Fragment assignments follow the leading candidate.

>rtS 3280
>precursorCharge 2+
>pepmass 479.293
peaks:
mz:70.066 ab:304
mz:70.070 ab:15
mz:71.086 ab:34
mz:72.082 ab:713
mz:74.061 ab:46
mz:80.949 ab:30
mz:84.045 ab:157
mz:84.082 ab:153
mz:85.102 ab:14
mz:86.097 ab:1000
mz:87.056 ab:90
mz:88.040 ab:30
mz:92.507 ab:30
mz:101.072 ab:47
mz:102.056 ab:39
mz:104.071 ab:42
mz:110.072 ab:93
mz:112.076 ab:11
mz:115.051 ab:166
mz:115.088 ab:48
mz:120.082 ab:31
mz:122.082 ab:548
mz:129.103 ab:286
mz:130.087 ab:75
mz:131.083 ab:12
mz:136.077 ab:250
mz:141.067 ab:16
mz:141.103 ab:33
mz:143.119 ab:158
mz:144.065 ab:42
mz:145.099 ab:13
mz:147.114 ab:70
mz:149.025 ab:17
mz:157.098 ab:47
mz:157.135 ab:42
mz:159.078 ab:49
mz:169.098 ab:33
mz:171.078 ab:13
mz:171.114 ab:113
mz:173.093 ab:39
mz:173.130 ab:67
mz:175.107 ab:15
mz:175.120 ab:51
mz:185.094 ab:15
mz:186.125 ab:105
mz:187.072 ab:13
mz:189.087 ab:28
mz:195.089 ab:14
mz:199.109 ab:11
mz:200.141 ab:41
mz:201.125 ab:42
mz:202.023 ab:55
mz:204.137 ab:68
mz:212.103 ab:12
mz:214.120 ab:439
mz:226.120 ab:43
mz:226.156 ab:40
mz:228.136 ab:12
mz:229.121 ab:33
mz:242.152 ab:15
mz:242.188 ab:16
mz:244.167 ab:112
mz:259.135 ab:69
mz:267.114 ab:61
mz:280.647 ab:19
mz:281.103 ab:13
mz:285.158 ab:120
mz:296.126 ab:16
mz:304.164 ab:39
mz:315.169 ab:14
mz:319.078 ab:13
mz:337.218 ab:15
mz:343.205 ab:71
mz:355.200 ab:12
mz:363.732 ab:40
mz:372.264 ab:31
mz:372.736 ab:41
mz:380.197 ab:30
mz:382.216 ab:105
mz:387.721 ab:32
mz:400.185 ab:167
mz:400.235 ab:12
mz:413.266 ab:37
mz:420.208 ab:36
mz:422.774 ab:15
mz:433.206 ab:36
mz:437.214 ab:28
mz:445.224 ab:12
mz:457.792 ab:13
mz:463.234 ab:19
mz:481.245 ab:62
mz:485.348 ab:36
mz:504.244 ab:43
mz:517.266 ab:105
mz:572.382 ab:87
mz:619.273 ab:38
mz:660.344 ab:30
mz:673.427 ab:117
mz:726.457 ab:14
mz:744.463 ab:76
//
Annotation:
147.11  y1
244.17  y2
372.26  y3
485.35  y4
572.38  y5
673.43  y6
337.22  y6^2+
744.46  y7
372.74  y7^2+
115.05  b1
214.12  b2
285.16  b3
129.10  y1-18
130.09  y1-17
226.16  y2-18
726.46  y7-18
363.73  y7-18^2+
413.27  y8-18^2+
87.06  a1
186.13  a2
143.12  VA-28 internal
145.10  AT-28 internal
171.08  TS-18 internal
171.11  VA internal
173.09  AT internal
173.13  SL-28 internal
189.09  TS internal
201.13  SL internal
242.19  LK internal
70.07  immonium P
72.08  immonium V
74.06  immonium T
84.08  immonium K-17
86.10  immonium L/I
Suggested sequence: [+43.0058]-AVATSLKPK, 0.75
Measured neutral mass: 956.571 Da

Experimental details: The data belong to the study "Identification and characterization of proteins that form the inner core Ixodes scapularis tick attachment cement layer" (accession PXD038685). The study covers Ixodes scapularis and Oryctolagus cuniculus. The study identifies proteins forming the inner core layer of Ixodes scapularis attachment cement, aiming to find targets whose disruption would prevent tick feeding. Cement was isolated by laser-capture microdissection from cryosections of rabbit skin biopsies at sites where adult female ticks had been attached for 6 h or 24 h, and proteins were identified by LC-MS/MS, with unfed tick mouthparts used for comparison. Conditions of this sample: extract: urea protein extract, trypsin digest. Proteins were cut into peptides with trypsin. Which instrument? Q Exactive HF.